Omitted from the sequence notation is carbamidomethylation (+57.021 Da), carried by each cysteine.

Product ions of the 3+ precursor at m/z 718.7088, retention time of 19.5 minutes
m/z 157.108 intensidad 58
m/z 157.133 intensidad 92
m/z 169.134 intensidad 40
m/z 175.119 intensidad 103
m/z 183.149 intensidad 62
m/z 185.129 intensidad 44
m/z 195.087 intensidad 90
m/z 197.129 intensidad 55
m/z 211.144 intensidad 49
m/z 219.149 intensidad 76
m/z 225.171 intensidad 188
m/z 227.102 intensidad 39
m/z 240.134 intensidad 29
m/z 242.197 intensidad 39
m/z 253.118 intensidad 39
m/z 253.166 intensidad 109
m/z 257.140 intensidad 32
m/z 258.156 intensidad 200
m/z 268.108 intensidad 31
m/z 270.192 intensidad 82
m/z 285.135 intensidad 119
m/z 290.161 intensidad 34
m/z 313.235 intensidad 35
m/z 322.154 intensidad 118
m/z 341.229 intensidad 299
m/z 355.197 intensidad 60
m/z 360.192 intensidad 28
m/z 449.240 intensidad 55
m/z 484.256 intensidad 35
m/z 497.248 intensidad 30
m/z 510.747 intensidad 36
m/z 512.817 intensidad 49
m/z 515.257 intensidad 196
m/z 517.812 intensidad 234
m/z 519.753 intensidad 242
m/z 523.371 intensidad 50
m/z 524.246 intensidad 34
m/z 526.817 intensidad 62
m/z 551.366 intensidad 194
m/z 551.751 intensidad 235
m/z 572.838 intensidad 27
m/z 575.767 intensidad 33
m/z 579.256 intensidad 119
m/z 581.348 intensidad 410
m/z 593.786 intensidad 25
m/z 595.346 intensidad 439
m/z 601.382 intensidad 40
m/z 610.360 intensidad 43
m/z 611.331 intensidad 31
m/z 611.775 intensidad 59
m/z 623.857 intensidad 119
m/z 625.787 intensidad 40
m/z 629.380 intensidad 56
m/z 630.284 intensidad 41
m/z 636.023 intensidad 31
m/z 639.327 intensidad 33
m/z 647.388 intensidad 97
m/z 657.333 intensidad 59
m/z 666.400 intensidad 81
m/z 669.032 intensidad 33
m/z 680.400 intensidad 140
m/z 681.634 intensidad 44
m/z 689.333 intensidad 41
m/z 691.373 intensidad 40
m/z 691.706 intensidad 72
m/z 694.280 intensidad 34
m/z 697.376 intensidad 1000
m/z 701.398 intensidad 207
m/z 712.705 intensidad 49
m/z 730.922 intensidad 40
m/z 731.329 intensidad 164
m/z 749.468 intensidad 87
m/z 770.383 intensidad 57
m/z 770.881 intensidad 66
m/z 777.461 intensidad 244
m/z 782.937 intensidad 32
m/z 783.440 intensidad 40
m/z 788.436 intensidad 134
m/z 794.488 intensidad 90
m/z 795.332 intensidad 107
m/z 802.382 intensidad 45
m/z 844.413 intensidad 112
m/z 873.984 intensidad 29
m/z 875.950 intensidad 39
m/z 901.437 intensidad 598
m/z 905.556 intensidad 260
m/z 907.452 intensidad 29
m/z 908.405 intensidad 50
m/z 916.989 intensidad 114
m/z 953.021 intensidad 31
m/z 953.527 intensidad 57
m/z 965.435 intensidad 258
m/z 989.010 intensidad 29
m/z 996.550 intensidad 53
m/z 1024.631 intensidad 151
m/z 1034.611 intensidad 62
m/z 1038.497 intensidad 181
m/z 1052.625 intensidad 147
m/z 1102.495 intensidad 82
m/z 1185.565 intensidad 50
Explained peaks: 157.11 (y1-H2O); 157.13 (a2); 175.12 (y1); 185.13 (b2); 258.16 (y2-CH4SO); 313.24 (a3); 322.15 (y2); 341.23 (b3); 355.20 (int. PEK); 515.26 (y4-CH4SO); 517.81 (b9-H2O(2+)); 519.75 (y9-CH4SO(2+)); 523.37 (a5); 526.82 (b9(2+)); 551.37 (b5); 551.75 (y9(2+)); 579.26 (y4); 595.35 (b10(2+)); 623.86 (b11(2+)); 630.28 (y5-CH4SO); 639.33 (int. PEKFH); 657.33 (y16(3+)); 680.40 (b12(2+)); 689.33 (y11(2+)); 694.28 (y5); 697.38 (prec-CH4SO(3+)); 712.71 (prec-H2O(3+)); 730.92 (b13(2+)); 731.33 (y6-CH4SO); 749.47 (a7); 770.38 (y13-CH4SO(2+)); 770.88 (y13-CH4SO(2+) M+1); 777.46 (b7); 788.44 (b14(2+)); 795.33 (y6); 802.38 (y13(2+)); 844.41 (y7-CH4SO); 901.44 (y8-CH4SO); 905.56 (b8); 907.45 (y15(2+)); 916.99 (b16(2+)); 965.44 (y8); 1024.63 (a9); 1034.61 (b9-H2O); 1038.50 (y9-CH4SO); 1052.63 (b9); 1102.50 (y9); 1185.57 (y10-CH4SO)
Ranked matches:
- ALRPLPEKFHGLTDQEM[Oxidation]R	confident, 99%
PTMs: oxidation on M17 | Monoisotopic mass: 2153.1052 Da | Precursor error: -0.3 ppm | Protein match: Lysine--tRNA ligase (lysS, B6EMX2) | Residues: 139-156 | Species: Aliivibrio salmonicida

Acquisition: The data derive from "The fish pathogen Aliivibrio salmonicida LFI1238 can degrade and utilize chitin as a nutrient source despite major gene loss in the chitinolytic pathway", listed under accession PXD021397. The sample was prepared from Aliivibrio salmonicida LFI1238. Recorded for this sample: strain: LFI1238; medium: minimal medium with 1% beta-chitin as sole carbon source; time: mid-exponential phase. Protein cleavage by trypsin. Instrument used: Q Exactive. Fragmentation used: HCD.